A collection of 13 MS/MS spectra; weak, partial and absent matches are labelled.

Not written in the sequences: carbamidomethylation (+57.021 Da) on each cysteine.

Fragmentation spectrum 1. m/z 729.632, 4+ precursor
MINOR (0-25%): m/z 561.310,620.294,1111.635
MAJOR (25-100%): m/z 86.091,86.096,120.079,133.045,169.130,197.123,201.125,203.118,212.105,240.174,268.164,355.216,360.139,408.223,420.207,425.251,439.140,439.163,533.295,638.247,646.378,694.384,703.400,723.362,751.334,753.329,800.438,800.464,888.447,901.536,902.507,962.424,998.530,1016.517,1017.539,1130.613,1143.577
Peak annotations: 86.10 (imm(L/I)), 120.08 (imm(F)), 133.05 (imm(C(cam))), 201.13 (int. SI), 212.11 (int. PN), 268.16 (int. PGI), 408.22 (int. PNPV), 420.21 (y4), 439.14 (b3), 533.30 (y5), 638.25 (b5), 646.38 (y6), 703.40 (y7), 751.33 (b6), 800.46 (y8), 962.42 (b8), 998.53 (y10-H2O), 1016.52 (y10), 1130.61 (y22-H2O(2+))
Candidate sequences:
* FMCAQLPNPVLDSISIIDTPGILSGEK	0.90
Chemical formula: C129H211N31O41S2

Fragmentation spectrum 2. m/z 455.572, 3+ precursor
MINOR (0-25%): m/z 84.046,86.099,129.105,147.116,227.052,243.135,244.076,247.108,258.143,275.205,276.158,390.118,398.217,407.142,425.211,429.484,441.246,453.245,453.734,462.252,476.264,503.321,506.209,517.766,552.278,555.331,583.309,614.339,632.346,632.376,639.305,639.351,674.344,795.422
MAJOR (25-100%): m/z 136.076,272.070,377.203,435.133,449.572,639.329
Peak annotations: 84.05 (imm(E-H2O)), 86.10 (imm(L/I)), 136.08 (imm(Y)), 275.21 (y2), 398.22 (y6(2+)), 425.21 (b4-NH3), 449.57 (precursor-H2O(3+)), 453.25 (y7-H2O(2+)), 453.73 (y7-NH3(2+)), 462.25 (y7(2+)), 503.32 (y4), 517.77 (y8-H2O(2+)), 552.28 (b5-H2O), 583.31 (y9(2+)), 614.34 (y5-H2O), 795.42 (y6)
Candidate sequences:
* QALEQYEEVKK	0.99
Chemical formula: C60H97N15O21

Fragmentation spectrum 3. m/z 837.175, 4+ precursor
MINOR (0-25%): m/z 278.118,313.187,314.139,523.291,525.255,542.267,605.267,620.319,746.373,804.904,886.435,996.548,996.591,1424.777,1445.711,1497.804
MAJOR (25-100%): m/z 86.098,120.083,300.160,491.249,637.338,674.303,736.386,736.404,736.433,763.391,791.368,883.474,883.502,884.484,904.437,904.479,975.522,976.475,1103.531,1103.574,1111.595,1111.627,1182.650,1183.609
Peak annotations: 86.10 (imm(L/I)), 120.08 (imm(F)), 278.12 (int. NY), 300.16 (int. LAD), 313.19 (int. LAQ), 523.29 (y4), 605.27 (b5), 620.32 (y5-NH3), 637.34 (y5), 736.40 (y6), 791.37 (b7), 804.90 (b14(2+)), 883.47 (y7), 886.44 (b8-H2O), 904.44 (b8), 996.55 (y8), 1103.53 (b10), 1111.60 (y9), 1424.78 (y12), 1445.71 (b13)
Candidate sequences:
* KSEMESVLAQLDNYGQQELADLFVNYNVK	0.90
Chemical formula: C147H229N37O50S

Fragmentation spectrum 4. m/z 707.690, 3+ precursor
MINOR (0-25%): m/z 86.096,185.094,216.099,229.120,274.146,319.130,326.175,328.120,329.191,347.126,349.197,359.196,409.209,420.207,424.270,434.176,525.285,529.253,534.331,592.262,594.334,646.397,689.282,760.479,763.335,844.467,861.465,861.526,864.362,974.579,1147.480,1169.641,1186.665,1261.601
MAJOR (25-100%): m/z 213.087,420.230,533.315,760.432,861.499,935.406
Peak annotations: 86.10 (imm(L/I)), 274.15 (b3), 326.18 (int. LDP), 328.12 (int. DPD), 359.20 (int. LASS), 420.23 (y4), 434.18 (b4), 533.32 (y5), 646.40 (y6), 689.28 (b6-H2O), 760.43 (y7), 844.47 (y8-NH3), 861.50 (y8), 935.41 (b8), 974.58 (y9), 1147.48 (b10), 1169.64 (y11-NH3), 1186.67 (y11)
Candidate sequences:
* TATCWSLDPDLTNILASSR	0.90
Chemical formula: C90H145N25O32S

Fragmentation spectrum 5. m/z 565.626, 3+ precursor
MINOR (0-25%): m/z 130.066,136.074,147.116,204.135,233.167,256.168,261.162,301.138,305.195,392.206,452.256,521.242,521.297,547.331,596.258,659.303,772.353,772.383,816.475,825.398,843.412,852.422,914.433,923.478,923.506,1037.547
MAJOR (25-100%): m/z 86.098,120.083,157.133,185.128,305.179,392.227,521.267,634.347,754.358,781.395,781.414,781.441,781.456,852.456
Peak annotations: 86.10 (imm(L/I)), 120.08 (imm(F)), 157.13 (a2), 185.13 (b2), 233.17 (int. FL-CO), 256.17 (b3), 261.16 (int. FL), 305.18 (y3), 634.35 (y6), 754.36 (b7-H2O), 772.35 (b7), 781.41 (y7), 825.40 (b8-H2O), 843.41 (b8), 852.46 (y8), 914.43 (b9), 923.48 (y9)
Candidate sequences:
* ALAESWNAAFLESSAK	0.90
Chemical formula: C76H115N19O25

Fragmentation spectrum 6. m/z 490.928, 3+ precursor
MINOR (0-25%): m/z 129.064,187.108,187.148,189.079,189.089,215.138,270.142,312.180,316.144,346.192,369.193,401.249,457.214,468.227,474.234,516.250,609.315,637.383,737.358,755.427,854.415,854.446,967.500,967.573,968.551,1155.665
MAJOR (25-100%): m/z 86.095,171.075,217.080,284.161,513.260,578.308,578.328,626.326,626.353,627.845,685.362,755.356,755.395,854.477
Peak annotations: 86.10 (imm(L/I)), 187.11 (int. VS), 189.09 (a2), 215.14 (int. TL), 217.08 (b2), 312.18 (y2), 369.19 (y6-H2O(2+)), 513.26 (y4), 578.31 (y10(2+)), 609.32 (y5-NH3), 626.33 (y5), 627.85 (y11(2+)), 685.36 (y12(2+)), 737.36 (y6-H2O), 854.45 (y7)
Candidate sequences:
* TDVSTLVELSNHR	0.99
Chemical formula: C61H103N19O23

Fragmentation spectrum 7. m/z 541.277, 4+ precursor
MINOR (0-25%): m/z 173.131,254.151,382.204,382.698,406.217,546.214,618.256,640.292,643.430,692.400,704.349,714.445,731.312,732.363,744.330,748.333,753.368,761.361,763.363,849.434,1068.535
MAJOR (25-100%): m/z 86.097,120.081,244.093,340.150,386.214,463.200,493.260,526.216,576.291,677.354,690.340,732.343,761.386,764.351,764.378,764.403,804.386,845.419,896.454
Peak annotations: 86.10 (imm(L/I)), 173.13 (a2), 254.15 (b3-H2O), 804.39 (y14(2+)), 896.45 (y16(2+)), 1068.54 (y9)
Candidate sequences:
* VTAVALTDSVHNVWHQEAGK	0.60

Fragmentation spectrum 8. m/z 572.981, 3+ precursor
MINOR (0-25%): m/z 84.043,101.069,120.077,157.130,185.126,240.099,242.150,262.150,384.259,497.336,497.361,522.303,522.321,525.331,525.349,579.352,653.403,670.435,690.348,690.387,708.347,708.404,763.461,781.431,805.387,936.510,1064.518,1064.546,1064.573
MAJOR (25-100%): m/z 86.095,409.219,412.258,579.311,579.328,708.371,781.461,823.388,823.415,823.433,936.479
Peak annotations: 84.04 (imm(E-H2O)), 86.10 (imm(L/I)), 185.13 (b2), 242.15 (b3), 262.15 (y2), 384.26 (a5), 409.22 (y3), 412.26 (b5), 522.30 (y4), 525.33 (b6), 579.33 (y5), 653.40 (b7), 690.35 (y6-H2O), 708.37 (y6), 781.46 (b8), 805.39 (y7-H2O), 823.39 (y7), 936.48 (y8), 1064.55 (y9)
Candidate sequences:
* LAGLGLQQLDEGLFSR	0.99
Chemical formula: C76H125N21O24

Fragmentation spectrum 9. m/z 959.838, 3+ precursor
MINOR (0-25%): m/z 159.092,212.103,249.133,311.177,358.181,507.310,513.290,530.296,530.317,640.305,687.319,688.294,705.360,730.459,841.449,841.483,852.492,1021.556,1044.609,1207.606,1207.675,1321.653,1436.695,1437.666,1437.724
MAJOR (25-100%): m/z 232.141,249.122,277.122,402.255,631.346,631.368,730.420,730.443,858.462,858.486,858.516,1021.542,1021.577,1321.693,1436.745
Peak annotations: 159.09 (imm(W)), 212.10 (int. PN), 232.14 (y2), 249.12 (a2), 277.12 (b2), 358.18 (b3-H2O), 530.30 (y5), 631.35 (y6), 687.32 (b7-H2O), 688.29 (b7-NH3), 730.42 (y7), 841.45 (y8-NH3), 858.49 (y8), 1021.54 (y9), 1207.61 (y10), 1321.65 (y11), 1436.70 (y12)
Candidate sequences:
* EFVGGNTPNVLTLVDNWYQVTQGIGR	0.90
Chemical formula: C129H197N35O40

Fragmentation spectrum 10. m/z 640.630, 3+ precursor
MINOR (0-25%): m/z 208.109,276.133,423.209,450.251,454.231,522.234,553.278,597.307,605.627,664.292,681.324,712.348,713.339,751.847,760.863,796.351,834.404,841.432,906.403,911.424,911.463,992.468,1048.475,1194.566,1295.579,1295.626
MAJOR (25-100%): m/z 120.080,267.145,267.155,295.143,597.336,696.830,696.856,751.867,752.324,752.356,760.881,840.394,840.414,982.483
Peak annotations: 664.29 (y6), 752.36 (y15(2+)), 911.42 (b10-NH3), 992.47 (y9)
Candidate sequences:
* SIDTQTPGGADRGSNNSSR	0.60

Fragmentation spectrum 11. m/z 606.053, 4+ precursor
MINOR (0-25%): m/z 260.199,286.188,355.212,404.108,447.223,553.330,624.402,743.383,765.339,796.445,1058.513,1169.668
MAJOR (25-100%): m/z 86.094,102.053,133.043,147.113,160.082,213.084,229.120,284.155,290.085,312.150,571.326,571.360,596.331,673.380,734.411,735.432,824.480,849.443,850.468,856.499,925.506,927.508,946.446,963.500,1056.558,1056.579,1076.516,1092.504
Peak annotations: 86.09 (imm(L/I)), 133.04 (imm(C(cam))), 147.11 (y1), 260.20 (y2), 553.33 (y5-H2O), 596.33 (b5), 734.41 (y6), 743.38 (b6), 849.44 (y7), 927.51 (b8), 946.45 (y8-NH3), 1056.56 (b9), 1092.50 (y9)
Candidate sequences:
* MTLLHFLAELCENDYPDVLK	0.90
Chemical formula: C109H169N25O33S2

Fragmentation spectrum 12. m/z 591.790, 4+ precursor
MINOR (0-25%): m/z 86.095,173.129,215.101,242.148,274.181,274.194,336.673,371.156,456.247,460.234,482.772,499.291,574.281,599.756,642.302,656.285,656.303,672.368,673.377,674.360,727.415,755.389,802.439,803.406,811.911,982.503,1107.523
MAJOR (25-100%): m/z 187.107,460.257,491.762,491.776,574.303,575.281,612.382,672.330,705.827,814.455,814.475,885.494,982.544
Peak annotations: 86.10 (imm(L/I)), 187.11 (a2), 215.10 (b2), 456.25 (b4), 460.26 (y4), 574.30 (y5)
Candidate sequences:
* DVLQAAAAEHQDQGQEVNGEVR	0.60

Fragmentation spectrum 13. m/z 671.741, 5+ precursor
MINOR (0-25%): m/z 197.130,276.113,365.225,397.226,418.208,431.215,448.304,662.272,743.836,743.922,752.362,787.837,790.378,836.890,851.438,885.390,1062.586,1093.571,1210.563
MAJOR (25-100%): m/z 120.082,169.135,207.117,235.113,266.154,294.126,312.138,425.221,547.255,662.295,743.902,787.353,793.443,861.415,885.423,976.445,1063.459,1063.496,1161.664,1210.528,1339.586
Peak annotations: 120.08 (imm(F)), 169.14 (int. VP-CO), 197.13 (int. VP), 266.15 (int. PPA), 294.13 (b3-H2O), 312.14 (b3), 365.23 (int. PPAV), 397.23 (a4), 418.21 (y3), 425.22 (b4), 431.22 (y7(2+)), 547.26 (y4), 662.27 (y5), 743.84 (y12(2+)), 743.90 (b14(2+)), 752.36 (b7), 787.35 (y13(2+)), 790.38 (y6), 793.44 (b15(2+)), 836.89 (y14(2+)), 851.44 (b8), 861.42 (y7), 885.39 (y15(2+)), 976.45 (y8), 1063.46 (y9), 1093.57 (b10), 1210.53 (y10), 1339.59 (y11)
Candidate sequences:
* SSHLPTEVIEKPPAVPVSFEFSDAKDENER	0.99
Chemical formula: C148H228N38O51

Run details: Organism(s): Homo sapiens. Peptides were produced with trypsin as the protease. Tandem mass spectra were obtained on TripleTOF 5600.